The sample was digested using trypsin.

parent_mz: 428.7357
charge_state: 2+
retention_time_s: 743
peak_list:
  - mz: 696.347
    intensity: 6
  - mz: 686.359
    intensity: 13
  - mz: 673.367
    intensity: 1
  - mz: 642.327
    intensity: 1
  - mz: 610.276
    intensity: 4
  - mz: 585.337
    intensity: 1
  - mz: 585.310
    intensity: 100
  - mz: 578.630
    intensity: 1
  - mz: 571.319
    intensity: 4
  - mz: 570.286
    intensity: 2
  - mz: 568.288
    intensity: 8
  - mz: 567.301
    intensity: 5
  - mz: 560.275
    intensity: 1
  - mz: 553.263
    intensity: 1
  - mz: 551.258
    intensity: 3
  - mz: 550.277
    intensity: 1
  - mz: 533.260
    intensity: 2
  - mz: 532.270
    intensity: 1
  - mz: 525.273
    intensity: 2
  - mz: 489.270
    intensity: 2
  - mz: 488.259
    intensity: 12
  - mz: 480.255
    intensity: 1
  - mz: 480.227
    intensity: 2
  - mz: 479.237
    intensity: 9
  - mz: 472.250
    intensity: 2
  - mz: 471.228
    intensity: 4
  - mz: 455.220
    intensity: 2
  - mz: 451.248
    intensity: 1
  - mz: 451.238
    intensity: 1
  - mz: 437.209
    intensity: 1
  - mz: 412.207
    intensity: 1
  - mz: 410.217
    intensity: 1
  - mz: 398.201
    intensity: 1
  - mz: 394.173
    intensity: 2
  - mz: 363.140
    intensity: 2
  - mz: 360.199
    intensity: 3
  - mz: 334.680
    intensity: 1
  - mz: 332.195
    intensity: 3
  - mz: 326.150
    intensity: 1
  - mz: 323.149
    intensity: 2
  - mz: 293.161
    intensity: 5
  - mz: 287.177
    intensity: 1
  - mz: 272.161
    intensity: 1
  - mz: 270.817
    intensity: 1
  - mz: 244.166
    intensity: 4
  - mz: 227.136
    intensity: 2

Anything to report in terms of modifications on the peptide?
Yes. The peptide carries the following: carbamidomethylation on the N-terminus.

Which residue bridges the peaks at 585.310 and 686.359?
Gap: 101.049 | Match: threonine (T) | Residue mass: 101.048

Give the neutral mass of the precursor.
855.457 Da; that is (m/z − 1.00728) times 2.

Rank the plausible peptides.
(+57.02)-LTPQGQR (strong, 85%)

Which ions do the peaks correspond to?
244.166 [a2] | 272.161 [b2] | 293.161 [y5++] | 334.680 [y6-H2O++] | 360.199 [y3] | 471.228 [y4-NH3] | 488.259 [y4] | 568.288 [y5-NH3] | 585.310 [y5] | 686.359 [y6]

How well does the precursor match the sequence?
Calculated m/z: 428.7354; error: +0.7 ppm.

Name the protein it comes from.
Small ribosomal subunit protein eS19 (RPS19, P39019), residues 123 to 129.

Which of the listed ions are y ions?
y3, y4, y5 and y6.